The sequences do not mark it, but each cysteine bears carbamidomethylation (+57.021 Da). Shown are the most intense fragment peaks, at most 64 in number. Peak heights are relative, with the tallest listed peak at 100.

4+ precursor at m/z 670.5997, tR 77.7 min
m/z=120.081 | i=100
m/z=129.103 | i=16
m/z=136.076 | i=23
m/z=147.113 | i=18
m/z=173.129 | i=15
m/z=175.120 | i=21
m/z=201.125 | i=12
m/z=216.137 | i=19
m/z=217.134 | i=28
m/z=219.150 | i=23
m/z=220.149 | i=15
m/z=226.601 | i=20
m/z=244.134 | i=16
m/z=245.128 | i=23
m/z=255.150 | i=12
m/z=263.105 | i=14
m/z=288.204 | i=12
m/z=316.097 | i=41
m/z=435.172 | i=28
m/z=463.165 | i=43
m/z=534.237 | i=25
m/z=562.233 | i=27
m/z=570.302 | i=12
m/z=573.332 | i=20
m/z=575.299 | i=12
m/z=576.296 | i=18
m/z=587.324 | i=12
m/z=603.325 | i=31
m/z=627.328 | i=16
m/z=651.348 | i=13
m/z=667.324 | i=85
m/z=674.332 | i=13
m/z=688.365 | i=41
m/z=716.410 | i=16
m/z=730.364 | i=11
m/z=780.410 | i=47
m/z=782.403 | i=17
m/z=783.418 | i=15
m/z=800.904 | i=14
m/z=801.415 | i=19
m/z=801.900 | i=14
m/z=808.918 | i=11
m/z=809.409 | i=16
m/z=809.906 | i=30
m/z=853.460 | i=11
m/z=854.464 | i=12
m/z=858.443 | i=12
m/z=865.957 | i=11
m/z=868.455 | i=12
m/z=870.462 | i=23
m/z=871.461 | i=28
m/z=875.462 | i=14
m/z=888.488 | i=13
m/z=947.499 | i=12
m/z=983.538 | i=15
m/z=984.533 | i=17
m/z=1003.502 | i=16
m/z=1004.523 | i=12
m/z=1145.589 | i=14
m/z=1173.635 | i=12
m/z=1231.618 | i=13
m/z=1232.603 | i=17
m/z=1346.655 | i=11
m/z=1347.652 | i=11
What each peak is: 147.113 (y1); 573.332 (y5); 688.365 (y6); 888.488 (y8); 1003.502 (y9); 1231.618 (y11); 245.128 (b2); 1173.635 (b11); 587.324 (b11²⁺); 651.348 (b12²⁺); 782.403 (b14²⁺); 129.103 (y1-H2O); 201.125 (y2-NH3); 870.462 (y8-H2O); 871.461 (y8-NH3); 801.415 (y14-H2O²⁺); 801.900 (y14-NH3²⁺); 217.134 (a2); 120.081 (imm. F); 136.076 (imm. Y)
Plausible peptides:
1. PFGLGKPAEYLQFDLDSLDQNLAK 0.45
2. PFGLGKPAEYLQFDIDSLDQNLAK 0.45

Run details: The sample analysed here came from Arabidopsis thaliana. Thylakoid proteins reduced (TCEP), alkylated (iodoacetamide), trypsin in-solution digest, C18 desalting; nano-LC (Ultimate 3000, PepMap C18) on Orbitrap Exploris 240 with a long acetonitrile gradient; 15N metabolic labelling for turnover. Recorded for this sample: strain: Col-0; genotype: wild type; treatment: 15N metabolic labelling. The protease used was trypsin. Mass spectrometer Orbitrap Exploris 240, fragmentation HCD.